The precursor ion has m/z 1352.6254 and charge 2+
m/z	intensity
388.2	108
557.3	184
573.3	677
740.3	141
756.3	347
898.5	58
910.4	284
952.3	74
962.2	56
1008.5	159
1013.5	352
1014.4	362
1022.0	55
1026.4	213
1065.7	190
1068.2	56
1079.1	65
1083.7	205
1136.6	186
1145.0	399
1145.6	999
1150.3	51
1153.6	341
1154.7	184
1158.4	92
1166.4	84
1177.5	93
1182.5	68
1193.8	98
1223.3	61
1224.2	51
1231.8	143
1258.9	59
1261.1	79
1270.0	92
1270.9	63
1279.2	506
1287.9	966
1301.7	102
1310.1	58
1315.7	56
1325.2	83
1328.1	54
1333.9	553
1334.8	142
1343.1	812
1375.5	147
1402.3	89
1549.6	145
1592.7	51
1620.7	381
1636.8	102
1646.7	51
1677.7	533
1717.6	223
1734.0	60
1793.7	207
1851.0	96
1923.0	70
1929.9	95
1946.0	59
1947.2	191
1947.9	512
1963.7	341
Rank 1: GAP[Oxidation]GDRGEPGP[Oxidation]PGPAGFAGP[Oxidation]PGADGQPGAK[Oxidation] with an M+1 precursor
Confidence: 15%
Competing matches: GAP[Oxidation]GDRGEPGPP[Oxidation]GPAGFAGP[Oxidation]PGADGQPGAK[Oxidation] with an M+1 precursor, 15%; GAP[Oxidation]GDRGEPGPP[Oxidation]GPAGFAGPP[Oxidation]GADGQPGAK[Oxidation] with an M+1 precursor, 15%; GAP[Oxidation]GDRGEPGP[Oxidation]PGPAGFAGPP[Oxidation]GADGQPGAK[Oxidation] with an M+1 precursor, 15%; anything else, 40%
The doubt is over which residue is modified.
Neutral mass: 2703.236 Da (M+1 peak)
Fragment annotation for the leading candidate:
  388.2 y4
  573.3 y6
  756.3 b8
  910.4 b10
  1008.5 y11-H2O or b23²⁺
  1026.4 y11
  1083.7 y12
  1136.6 y13-H2O or y25-H2O²⁺
  1145.6 y25²⁺
  1158.4 b26²⁺
  1177.5 b13
  1231.8 y27²⁺
  1279.2 y28-H2O²⁺
  1287.9 y28²⁺
  1301.7 y14
  1343.1 precursor-H2O²⁺
  1549.6 b17
  1592.7 a18
  1620.7 b18
  1677.7 b19
  1793.7 y20
  1851.0 y21
  1929.9 y22-H2O
  1947.9 y22

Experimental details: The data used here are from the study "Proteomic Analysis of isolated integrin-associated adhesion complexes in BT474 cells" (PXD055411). Taxonomy: Homo sapiens. Experimental condition: strain: BT474; material: isolated integrin-associated adhesion complexes. The data come from LTQ FT. Low-resolution MS/MS; allow 0.5 m/z on fragment masses.